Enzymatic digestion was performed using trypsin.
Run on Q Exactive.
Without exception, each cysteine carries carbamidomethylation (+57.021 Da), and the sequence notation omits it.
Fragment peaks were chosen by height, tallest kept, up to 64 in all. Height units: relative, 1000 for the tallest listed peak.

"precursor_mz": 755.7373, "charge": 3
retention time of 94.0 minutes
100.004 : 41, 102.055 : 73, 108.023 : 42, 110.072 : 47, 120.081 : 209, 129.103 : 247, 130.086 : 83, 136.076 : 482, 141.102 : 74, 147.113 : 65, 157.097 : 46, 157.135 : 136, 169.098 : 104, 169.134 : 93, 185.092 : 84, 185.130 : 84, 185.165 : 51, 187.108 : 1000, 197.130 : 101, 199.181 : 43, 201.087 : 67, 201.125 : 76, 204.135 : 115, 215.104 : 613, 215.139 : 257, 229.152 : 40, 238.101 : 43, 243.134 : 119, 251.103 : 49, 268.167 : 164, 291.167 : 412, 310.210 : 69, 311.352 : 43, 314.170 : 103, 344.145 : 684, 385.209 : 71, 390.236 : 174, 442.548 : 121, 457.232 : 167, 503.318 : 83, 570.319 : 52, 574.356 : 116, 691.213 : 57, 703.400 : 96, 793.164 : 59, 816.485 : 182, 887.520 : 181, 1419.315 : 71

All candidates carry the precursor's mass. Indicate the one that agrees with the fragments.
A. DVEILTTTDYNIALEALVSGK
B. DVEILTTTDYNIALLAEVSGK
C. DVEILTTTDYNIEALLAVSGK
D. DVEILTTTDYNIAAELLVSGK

A - DVEILTTTDYNIALEALVSGK. b and y ions with a match: 13 for A, 11 for B, 10 for C and 11 for D.

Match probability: 99%
What each peak is:
  102.055 Imm-E
  129.103 y1-H2O
  130.086 y1-NH3
  136.076 Imm-Y
  147.113 y1
  157.135 internal IA-CO
  185.130 internal IA
  187.108 a2
  197.130 internal LT-H2O
  201.087 internal EA
  204.135 y2
  215.104 b2
  215.139 internal LT
  243.134 internal EI
  291.167 y3
  314.170 internal ALE
  344.145 b3
  385.209 internal ALEA
  390.236 y4
  457.232 b4
  503.318 y5
  570.319 b5
  574.356 y6
  703.400 y7
  816.485 y8
  887.520 y9